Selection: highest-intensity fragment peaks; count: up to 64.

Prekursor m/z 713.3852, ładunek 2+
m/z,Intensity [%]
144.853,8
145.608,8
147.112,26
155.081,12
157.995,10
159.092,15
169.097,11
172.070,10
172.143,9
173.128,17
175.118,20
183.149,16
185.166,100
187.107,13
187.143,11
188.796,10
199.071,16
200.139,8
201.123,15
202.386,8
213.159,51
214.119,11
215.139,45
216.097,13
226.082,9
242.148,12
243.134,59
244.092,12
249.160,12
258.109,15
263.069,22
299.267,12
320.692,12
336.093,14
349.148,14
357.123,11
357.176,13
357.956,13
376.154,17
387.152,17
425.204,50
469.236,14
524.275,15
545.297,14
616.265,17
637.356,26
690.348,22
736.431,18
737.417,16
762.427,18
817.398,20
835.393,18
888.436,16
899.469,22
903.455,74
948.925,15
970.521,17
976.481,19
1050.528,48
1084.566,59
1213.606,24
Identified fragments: 147.112 y1, 425.204 y3, 524.275 y4, 637.356 y5, 736.431 y6, 970.521 y8, 1084.566 y9, 1213.606 y10, 213.159 b2, 690.348 b6, 185.166 a2, 349.148 NAY internal, 357.176 LEN internal
First choice: VLENAYVLVYDK
ID confidence: confident, 99%
Modifications: none
Formula: C67H104N14O20
Calculated mass: 1424.7551 Da
Matched intensity: 34%
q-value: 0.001
Source protein: Chaperonin GroEL (groEL, Q6MRI1)
Position in protein: 213-224
Measured neutral mass: 1424.756 Da

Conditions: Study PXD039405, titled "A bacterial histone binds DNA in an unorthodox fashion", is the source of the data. Recorded for this sample: organism: Bdellovibrio bacteriovorus; material: cells; extract: whole cell extract; method: Q Exactive, HCD, 120 min gradient. Protease used: trypsin. Frag. method: HCD.